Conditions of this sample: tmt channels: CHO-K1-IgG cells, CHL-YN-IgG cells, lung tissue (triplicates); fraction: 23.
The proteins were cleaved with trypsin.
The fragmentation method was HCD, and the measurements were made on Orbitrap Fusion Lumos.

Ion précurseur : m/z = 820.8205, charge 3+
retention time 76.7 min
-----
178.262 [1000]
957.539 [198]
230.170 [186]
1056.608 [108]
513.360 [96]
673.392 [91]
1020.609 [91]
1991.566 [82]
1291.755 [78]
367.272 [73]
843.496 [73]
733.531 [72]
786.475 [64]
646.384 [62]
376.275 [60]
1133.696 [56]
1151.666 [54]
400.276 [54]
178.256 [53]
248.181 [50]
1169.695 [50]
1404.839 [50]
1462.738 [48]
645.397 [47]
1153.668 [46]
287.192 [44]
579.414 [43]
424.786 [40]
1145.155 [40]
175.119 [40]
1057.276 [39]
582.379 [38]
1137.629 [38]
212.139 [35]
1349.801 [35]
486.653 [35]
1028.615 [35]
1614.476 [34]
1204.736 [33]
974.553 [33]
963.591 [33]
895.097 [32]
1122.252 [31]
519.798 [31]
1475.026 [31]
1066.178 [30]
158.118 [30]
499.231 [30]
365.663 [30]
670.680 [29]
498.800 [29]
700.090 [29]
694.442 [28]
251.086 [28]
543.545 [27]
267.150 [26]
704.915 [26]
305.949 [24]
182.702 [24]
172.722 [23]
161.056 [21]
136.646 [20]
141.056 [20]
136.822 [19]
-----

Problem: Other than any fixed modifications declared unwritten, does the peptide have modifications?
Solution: Yes, this peptide carries a TMT 6/10/11-plex tag on the N-terminus, carbamidomethylation on C4, a TMT 6/10/11-plex tag on K16 and a TMT 6/10/11-plex tag on K17.

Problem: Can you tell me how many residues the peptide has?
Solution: Peptide length = 17 residues.

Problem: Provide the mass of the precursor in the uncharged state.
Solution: In daltons, 2459.440, from (m/z − 1.00728) × 3.

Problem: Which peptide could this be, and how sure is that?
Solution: [+229.1629]-GLLC[+57.0215]LGNVISALGDDK[+229.1629]K[+229.1629] (confidence 0.99)

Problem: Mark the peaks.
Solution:
mz,ion
376.275,y(1)
733.531,y(2)
367.272,y(2)++
424.786,y(3)++
963.591,y(4)
1020.609,y(5)
1133.696,y(6)
1204.736,y(7)
1291.755,y(8)
646.384,y(8)++
1404.839,y(9)
974.553,y(14)++
287.192,b(1)
400.276,b(2)
513.360,b(3)
673.392,b(4)
786.475,b(5)
843.496,b(6)
957.539,b(7)
1056.608,b(8)
1169.695,b(9)
645.397,a(4)
1028.615,a(8)
230.170,intact tag

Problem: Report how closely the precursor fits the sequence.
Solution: Referenced to the computed m/z of 820.8203, the error is +0.3 ppm.

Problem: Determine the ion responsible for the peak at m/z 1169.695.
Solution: The m/z 1169.695 peak is b(9), meaning the first 9 residues (GLLCLGNVI), charge 1+.

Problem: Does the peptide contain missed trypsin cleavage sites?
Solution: It contains 1, located after K16.

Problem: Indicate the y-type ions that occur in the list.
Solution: y1, y2, y3, y4, y5, y6, y7, y8, y9 and y14.